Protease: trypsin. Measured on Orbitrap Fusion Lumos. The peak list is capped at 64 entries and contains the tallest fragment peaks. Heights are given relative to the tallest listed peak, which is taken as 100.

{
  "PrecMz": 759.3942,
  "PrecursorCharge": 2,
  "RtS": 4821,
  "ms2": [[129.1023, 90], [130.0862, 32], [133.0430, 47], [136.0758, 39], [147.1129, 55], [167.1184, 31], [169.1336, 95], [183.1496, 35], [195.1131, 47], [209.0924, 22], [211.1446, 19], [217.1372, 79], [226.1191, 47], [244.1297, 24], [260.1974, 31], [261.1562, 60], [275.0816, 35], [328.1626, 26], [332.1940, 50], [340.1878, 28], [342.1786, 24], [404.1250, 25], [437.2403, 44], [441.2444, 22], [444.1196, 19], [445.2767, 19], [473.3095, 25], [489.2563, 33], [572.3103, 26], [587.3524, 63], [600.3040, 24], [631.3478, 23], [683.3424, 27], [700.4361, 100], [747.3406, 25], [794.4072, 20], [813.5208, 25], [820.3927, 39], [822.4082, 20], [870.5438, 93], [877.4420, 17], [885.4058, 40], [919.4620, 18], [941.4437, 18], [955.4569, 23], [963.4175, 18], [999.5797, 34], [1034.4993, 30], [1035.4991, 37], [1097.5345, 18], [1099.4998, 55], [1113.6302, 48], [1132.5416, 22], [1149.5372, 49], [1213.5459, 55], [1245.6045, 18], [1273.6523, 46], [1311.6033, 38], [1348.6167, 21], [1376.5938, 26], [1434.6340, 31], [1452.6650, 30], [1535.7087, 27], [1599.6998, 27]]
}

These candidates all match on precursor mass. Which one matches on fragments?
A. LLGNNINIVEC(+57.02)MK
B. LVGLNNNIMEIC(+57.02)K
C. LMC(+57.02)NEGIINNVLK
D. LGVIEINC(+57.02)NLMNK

Choice C (LMC(+57.02)NEGIINNVLK).

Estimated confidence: high
Annotation: y6 (700.4361) | y8 (870.5438) | y1-H2O (129.1023) | a2 (217.1372) | y5 (587.3524) | y1 (147.1129) | y10 (1113.6302) | Imm-C(cam) (133.0430) | y11 (1273.6523) | y9 (999.5797) | y1-NH3 (130.0862) | y2 (260.1974) | internal-NNV (328.1626) | y4 (473.3095) | internal-C(+57.02)NE (404.1250) | y7 (813.5208) | internal-INN (342.1786) | internal-INNV (441.2444)